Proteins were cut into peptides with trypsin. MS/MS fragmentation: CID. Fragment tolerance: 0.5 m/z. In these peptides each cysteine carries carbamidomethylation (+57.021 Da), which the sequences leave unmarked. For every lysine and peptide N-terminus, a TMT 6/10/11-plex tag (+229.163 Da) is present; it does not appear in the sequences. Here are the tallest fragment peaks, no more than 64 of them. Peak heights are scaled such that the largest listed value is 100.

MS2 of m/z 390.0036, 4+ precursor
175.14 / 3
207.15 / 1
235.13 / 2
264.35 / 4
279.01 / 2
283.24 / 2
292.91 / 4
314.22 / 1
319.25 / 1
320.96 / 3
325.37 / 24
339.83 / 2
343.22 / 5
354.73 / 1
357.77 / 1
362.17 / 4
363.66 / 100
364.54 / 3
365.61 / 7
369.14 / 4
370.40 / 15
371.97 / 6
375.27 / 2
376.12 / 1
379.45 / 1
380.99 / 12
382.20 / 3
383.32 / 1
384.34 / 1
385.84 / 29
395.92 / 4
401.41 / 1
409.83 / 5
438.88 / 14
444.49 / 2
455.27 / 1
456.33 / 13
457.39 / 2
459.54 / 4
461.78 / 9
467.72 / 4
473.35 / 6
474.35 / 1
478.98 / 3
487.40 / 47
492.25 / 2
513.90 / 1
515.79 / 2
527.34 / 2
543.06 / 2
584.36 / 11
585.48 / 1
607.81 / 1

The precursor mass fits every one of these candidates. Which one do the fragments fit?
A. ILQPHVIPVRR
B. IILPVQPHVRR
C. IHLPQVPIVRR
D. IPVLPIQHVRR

Option: A; peptide: ILQPHVIPVRR. Matching the b and y ions to the spectrum gives 17 for A, 6 for B, 9 for C and 5 for D.

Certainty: very strong
Labelled peaks: 175.14 y1; 320.96 y5^2+; 325.37 y8^3+; 343.22 b1; 370.40 y6^2+; 385.84 precursor-18^4+; 409.83 b5^2+; 438.88 y7^2+; 456.33 b2; 457.39 b2 13C; 459.54 b6^2+; 461.78 b10^3+; 487.40 y8^2+; 515.79 b7^2+; 584.36 b3; 585.48 b3 13C